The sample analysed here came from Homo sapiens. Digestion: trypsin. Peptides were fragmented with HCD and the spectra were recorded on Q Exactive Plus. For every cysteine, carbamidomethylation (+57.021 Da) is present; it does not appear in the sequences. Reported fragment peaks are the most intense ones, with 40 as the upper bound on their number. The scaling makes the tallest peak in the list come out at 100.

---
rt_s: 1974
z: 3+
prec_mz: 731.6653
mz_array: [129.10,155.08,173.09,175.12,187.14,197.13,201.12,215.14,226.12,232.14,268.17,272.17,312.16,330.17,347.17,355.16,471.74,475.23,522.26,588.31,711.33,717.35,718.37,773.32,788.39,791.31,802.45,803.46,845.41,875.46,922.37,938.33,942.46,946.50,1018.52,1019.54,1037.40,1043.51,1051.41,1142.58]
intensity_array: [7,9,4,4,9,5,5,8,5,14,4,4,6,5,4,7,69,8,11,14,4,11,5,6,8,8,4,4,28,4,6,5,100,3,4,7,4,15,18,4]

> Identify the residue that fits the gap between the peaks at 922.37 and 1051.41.
The interval measures 129.04 and matches glutamate (E), residue mass 129.04.

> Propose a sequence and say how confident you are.
ITAEDCTMEVTPGAEIQDGR
Conf.: 0.99

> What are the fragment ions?
155.08  int. PG
173.09  int. TA
175.12  y1
187.14  a2
197.13  b2-H2O
201.12  int. VT
215.14  b2
226.12  int. PGA
232.14  y2
268.17  b3-H2O
312.16  int. EVT-H2O
330.17  int. EVT
347.17  y3
355.16  int. PGAE
471.74  y9^2+
475.23  y4
522.26  y10^2+
588.31  y5
717.35  y6
773.32  b7-H2O
788.39  y7
845.41  y8
922.37  b8
942.46  y9
1043.51  y10
1051.41  b9
1142.58  y11